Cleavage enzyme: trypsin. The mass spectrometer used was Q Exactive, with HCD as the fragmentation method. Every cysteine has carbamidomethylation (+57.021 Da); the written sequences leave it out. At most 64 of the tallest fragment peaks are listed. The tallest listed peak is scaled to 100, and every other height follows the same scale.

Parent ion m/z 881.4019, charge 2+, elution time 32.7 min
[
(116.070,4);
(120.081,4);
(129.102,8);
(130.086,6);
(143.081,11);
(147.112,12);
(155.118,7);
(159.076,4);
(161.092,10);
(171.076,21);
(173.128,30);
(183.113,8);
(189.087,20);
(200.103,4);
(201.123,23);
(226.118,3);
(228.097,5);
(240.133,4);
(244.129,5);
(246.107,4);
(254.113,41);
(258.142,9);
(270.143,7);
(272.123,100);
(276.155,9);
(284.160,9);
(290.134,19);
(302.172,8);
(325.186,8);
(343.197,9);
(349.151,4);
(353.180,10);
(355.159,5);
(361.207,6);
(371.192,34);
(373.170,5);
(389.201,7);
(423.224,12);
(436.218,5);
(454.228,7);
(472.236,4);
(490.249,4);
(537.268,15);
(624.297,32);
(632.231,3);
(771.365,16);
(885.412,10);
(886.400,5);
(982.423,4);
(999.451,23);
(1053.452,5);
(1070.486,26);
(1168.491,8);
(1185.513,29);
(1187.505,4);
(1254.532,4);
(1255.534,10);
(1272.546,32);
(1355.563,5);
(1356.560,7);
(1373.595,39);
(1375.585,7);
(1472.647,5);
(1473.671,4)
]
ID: TSTVTSN(deam)ANNFSNFEK [almost certain]
Modifications: deamidation on N7; Monoisotopic mass: 1760.7853 Da; Backbone bonds with an ion: 14 of 15; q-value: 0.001; Order not shown by the fragments: T1-S2
Ion assignments: 120.081 is imm(F), 129.102 is y1-18, 130.086 is y1-17, 147.112 is y1, 161.092 is a2, 171.076 is b2-18, 173.128 is internal-TV-28, 183.113 is internal-TV-18, 189.087 is b2, 201.123 is internal-TV, 258.142 is y2-18, 272.123 is b3-18, 276.155 is y2, 284.160 is internal-TVT-18, 290.134 is b3, 302.172 is internal-TVT, 349.151 is internal-NFS, 361.207 is a4, 371.192 is b4-18, 389.201 is b4, 423.224 is y3, 472.236 is b5-18, 490.249 is b5, 537.268 is y4, 624.297 is y5, 771.365 is y6, 885.412 is y7, 982.423 is y8-17, 999.451 is y8, 1053.452 is y9-17, 1070.486 is y9, 1168.491 is y10-17, 1185.513 is y10, 1254.532 is y11-18, 1272.546 is y11, 1356.560 is y12-17, 1373.595 is y12